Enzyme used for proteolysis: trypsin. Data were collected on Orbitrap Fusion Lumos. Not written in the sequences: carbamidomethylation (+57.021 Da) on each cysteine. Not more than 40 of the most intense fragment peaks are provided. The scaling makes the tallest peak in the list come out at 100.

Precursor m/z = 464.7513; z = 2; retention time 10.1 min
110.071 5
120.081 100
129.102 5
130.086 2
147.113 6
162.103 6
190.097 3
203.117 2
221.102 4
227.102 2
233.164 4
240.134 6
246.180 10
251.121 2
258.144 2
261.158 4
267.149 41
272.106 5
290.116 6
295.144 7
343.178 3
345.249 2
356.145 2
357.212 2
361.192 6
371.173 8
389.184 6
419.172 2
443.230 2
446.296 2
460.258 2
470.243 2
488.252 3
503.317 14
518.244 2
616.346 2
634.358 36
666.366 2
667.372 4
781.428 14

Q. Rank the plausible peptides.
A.
1. FFMGTVVK	99%

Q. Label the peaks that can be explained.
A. {"y1": 147.11, "y2": 246.18, "y3": 345.25, "y4": 446.30, "y5": 503.32, "y6": 634.36, "y7": 781.43, "b2": 295.14, "y1-H2O": 129.10, "y1-NH3": 130.09, "y6-H2O": 616.35, "a2": 267.15, "GTV-H2O internal": 240.13, "GTV internal": 258.14, "MGT-H2O internal": 272.11, "MGT internal": 290.12, "GTVV internal": 357.21, "MGTV internal": 389.18, "Imm-F": 120.08}

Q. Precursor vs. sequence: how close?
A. The error is -0.8 ppm, given a calculated m/z of 464.7517.